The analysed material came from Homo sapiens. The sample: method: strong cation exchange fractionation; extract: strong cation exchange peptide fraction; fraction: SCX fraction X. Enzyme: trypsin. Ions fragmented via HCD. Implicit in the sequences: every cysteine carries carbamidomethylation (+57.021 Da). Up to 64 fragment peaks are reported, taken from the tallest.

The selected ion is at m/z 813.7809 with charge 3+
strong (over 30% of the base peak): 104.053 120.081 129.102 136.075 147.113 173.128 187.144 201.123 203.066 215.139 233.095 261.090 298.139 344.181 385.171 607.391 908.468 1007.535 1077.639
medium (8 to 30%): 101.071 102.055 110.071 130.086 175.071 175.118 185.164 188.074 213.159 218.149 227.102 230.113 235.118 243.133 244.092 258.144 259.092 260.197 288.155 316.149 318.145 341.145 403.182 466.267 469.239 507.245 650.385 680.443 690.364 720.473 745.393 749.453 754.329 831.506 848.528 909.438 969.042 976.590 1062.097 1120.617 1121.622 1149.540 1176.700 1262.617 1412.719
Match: DSLSVNEFKELVTQQLPHLLK isolated at M+1 (prob. 0.90)
Backbone bonds with an ion: 14 of 20
Matched peaks: y1 147.113; y2 260.197; y3++ 187.144; y5 607.391; y6 720.473; y7 848.528; y8 976.590; y9 1077.639; y10 1176.700; y16++ 969.042; y18++ 1062.097; b2 203.066; b3 316.149; b4 403.182; b10 1149.540; b11 1262.617; y1-H2O 129.102; y1-NH3 130.086; y7-NH3 831.506; b3-H2O 298.139; b4-H2O 385.171; a2 175.071; a3 288.155; internal SL-CO 173.128; internal LV-CO 185.164; internal SL 201.123; internal LV 213.159; internal EL-CO 215.139; internal TQ 230.113; internal PH 235.118; internal EL 243.133; internal NE 244.092; internal KE 258.144; imm Q 101.071; imm E 102.055; imm H 110.071; imm F 120.081